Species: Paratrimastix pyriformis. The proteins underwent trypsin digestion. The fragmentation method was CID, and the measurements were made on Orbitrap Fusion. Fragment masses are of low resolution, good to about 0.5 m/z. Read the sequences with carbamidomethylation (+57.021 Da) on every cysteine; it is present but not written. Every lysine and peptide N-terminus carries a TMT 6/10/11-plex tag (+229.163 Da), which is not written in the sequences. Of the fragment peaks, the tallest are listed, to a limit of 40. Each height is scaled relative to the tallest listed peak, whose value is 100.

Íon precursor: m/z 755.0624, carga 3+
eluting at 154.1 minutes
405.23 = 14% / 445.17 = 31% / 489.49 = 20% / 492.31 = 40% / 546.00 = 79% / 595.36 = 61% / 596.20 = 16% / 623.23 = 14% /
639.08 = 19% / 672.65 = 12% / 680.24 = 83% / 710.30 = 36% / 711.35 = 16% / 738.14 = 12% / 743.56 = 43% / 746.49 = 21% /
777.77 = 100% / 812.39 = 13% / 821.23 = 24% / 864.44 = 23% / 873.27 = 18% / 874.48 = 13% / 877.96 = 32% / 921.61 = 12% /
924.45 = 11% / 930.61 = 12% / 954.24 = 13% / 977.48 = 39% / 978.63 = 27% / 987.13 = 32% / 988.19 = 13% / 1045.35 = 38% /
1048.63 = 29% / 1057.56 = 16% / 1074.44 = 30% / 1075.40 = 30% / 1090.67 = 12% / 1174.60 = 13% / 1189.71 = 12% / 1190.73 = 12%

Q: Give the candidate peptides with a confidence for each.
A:
1. IFDTTGILVSNYSMSMVR (0.99)

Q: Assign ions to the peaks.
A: 405.23 = y3, 492.31 = y4, 595.36 = b9²⁺, 623.23 = y5, 639.08 = b10²⁺, 710.30 = y6, 711.35 = y6 iso1, 777.77 = b12²⁺, 864.44 = b6, 873.27 = y7, 977.48 = b7, 978.63 = b7 iso1, 1045.35 = b17²⁺, 1074.44 = y9, 1090.67 = b8, 1189.71 = b9